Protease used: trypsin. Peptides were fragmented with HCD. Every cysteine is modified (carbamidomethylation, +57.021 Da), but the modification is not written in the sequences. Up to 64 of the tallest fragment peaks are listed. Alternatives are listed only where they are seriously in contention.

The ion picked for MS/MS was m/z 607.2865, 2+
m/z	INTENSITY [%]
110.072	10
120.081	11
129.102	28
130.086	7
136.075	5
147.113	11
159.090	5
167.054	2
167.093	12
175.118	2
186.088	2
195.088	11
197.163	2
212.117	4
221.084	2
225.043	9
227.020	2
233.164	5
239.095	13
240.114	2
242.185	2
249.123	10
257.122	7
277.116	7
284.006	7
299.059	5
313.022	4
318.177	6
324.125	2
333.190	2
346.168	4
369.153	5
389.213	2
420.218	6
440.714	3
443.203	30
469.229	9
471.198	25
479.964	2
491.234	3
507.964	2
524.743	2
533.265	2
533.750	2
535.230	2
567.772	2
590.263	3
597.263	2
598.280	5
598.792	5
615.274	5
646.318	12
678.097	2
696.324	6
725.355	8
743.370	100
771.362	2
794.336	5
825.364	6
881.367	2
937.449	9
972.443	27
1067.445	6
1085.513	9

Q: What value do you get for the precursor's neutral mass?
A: By the relation M = (m/z − 1.00728) × 2, M is 1212.558 Da.

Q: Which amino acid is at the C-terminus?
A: Lysine, K.

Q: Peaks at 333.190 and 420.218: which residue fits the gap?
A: The spacing comes out at 87.028. That corresponds to serine (S), residue mass 87.032.

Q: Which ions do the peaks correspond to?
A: {"y1": 147.113, "y2": 333.190, "y3": 420.218, "y5": 646.318, "y6": 743.370, "y7++": 440.714, "y8": 937.449, "y8++": 469.229, "y9++": 533.750, "b2": 277.116, "b4": 471.198, "b7": 794.336, "b8": 881.367, "b9": 1067.445, "y1-H2O": 129.102, "y1-NH3": 130.086, "y6-H2O": 725.355, "y9-H2O++": 524.743, "a2": 249.123, "a4": 443.203, "precursor-H2O++": 598.280, "internal GH-CO": 167.093, "internal GH": 195.088, "internal PPESW": 597.263, "Imm-H": 110.072, "Imm-F": 120.081, "Imm-W": 159.090}

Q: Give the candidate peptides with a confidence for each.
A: FEGHPPESWK
Assignment confidence: 0.99
Competing matches: none

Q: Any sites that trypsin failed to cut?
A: None present.

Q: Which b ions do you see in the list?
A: b2, b4, b7, b8 and b9.

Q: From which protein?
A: NADPH oxidase 1 (NOX1, Q9Y5S8), residues 262 to 271.

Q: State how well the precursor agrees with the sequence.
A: Referenced to the computed m/z of 607.2855, the error is +1.7 ppm.